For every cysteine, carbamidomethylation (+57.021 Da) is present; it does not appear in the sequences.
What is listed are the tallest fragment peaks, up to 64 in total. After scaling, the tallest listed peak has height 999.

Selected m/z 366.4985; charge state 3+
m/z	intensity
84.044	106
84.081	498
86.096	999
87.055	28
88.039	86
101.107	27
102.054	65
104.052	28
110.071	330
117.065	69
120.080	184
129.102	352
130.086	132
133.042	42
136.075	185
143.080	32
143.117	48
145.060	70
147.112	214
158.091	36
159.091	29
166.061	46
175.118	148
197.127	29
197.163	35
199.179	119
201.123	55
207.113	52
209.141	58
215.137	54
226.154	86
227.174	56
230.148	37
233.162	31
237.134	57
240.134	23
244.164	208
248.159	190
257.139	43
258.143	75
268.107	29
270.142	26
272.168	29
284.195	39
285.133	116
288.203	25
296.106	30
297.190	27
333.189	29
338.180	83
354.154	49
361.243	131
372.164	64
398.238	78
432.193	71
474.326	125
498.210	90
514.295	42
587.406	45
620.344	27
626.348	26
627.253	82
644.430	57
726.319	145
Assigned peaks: 175.118 = y1, 338.180 = y2, 498.210 = y3, 627.253 = y4, 726.319 = y5, 432.193 = y6 2+, 372.164 = b3, 158.091 = y1-NH3, 354.154 = b3-H2O, 207.113 = a2, 84.044 = imm. E-H2O, 102.054 = imm. E, 110.071 = imm. H, 120.080 = imm. F, 133.042 = imm. C(cam), 136.075 = imm. Y
Candidate: SFHVECYR (99%)
Formula: C48H68N14O14S | Calculated mass: 1096.4760 Da | Mass error: -2.1 ppm | Cleavages seen: 6 of 7 | Neutral mass: 1096.474 Da | Order taken from the database: S1-F2

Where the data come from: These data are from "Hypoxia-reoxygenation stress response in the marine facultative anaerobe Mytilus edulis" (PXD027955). Species sampled: Mytilus edulis. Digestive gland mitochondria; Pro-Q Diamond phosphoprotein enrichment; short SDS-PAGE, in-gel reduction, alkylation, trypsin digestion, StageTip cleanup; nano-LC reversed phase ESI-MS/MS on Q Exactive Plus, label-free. Conditions of this sample: material: digestive gland mitochondria; extract: phosphoprotein enrichment; treatment: hypoxia-reoxygenation (10 min anoxia, 15 min reoxygenation). Protease for the digest: trypsin.